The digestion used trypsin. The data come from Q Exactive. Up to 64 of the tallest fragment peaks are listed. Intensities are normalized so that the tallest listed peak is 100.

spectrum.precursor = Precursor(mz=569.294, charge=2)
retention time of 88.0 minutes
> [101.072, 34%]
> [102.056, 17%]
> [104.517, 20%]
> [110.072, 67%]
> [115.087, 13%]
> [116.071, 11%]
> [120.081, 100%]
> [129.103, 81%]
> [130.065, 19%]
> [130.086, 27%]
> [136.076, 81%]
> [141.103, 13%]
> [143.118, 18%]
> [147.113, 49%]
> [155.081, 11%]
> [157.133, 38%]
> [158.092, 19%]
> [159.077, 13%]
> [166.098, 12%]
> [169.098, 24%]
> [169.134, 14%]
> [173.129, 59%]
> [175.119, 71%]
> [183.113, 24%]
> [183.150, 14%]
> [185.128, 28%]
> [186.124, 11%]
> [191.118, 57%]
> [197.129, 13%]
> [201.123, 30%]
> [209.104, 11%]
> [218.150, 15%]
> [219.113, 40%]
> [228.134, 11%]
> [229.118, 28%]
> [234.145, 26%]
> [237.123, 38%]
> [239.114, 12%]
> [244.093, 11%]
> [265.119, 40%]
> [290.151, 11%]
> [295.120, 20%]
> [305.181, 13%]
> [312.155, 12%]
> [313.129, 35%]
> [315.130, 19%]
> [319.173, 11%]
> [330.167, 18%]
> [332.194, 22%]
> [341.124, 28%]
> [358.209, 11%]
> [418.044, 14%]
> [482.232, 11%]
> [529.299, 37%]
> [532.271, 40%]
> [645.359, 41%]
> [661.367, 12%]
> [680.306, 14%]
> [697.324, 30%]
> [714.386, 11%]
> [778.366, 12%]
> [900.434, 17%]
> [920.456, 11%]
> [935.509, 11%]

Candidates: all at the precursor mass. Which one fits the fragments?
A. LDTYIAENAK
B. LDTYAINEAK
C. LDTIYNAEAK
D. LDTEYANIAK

A, sequence LDTYIAENAK. The counts of b and y ions that match are 7 for A, 5 for B, 5 for C and 4 for D.

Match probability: 99%
Peak annotations:
imm E: 102.06
y1-H2O: 129.10
y1-NH3: 130.09
imm Y: 136.08
y1: 147.11
a2: 201.12
y2: 218.15
b2: 229.12
b3-H2O: 312.16
internal-AEN: 315.13
b3: 330.17
y3: 332.19
y5: 532.27
y6: 645.36